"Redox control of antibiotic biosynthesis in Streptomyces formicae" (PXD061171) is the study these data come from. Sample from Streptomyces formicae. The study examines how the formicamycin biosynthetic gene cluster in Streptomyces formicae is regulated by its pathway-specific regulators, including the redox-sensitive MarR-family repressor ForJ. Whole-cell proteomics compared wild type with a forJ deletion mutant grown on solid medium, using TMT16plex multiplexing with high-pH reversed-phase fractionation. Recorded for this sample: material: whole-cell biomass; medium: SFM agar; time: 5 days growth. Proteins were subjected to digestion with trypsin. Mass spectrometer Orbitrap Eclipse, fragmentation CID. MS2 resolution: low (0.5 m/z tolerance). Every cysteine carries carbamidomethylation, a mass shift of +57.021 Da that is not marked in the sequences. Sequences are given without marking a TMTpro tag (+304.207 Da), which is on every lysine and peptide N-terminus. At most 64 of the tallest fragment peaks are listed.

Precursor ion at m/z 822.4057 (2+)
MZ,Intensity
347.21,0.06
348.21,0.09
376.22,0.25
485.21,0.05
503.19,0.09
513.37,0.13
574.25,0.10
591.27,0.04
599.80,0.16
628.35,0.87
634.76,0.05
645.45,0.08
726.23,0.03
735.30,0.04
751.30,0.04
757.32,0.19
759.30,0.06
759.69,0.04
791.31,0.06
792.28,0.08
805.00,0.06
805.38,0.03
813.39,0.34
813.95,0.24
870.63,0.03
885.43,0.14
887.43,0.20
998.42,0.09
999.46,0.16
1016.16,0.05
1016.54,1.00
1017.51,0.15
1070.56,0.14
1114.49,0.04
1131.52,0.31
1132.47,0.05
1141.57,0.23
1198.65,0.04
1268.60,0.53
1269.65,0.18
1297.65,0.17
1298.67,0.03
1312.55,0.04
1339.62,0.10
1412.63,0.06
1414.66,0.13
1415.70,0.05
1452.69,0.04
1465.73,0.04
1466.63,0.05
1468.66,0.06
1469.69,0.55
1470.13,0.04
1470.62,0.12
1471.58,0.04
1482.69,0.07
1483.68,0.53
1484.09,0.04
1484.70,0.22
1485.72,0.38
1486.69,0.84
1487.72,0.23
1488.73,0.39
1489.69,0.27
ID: AHDEQNAAGVGDR (confidence 99%)
Molecular formula: C60[13C]7H107N21[15N]2O25
Precursor error: -0.9 ppm
Explained intensity: 59%
Cleavages seen: 11 of 12
From protein: Small ribosomal subunit protein uS17 (rpsQ, A0ABY3WGD2)
Residues: 66-78
Organism: Streptomyces formicae
Peak annotations: 1016.54 is y10; 628.35 is b3; 1469.69 is b12; 1268.60 is y12; 813.39 is p-H2O^2+; 1131.52 is y11; 376.22 is b1; 1141.57 is b8; 887.43 is y9; 757.32 is b4; 1269.65 is y12 M+1; 1297.65 is b10; 999.46 is b6; 599.80 is b9^2+; 1017.51 is y10 M+1; 1070.56 is b7; 885.43 is b5; 513.37 is b2; 574.25 is y6; 503.19 is y5; 998.42 is y10-H2O; 348.21 is a1; 645.45 is y7; 347.21 is y3; 759.30 is y8; 634.76 is y12^2+; 1132.47 is y11 M+1; 1114.49 is y11-NH3; 1198.65 is b9; 1452.69 is b12-NH3; 1298.67 is b10 M+1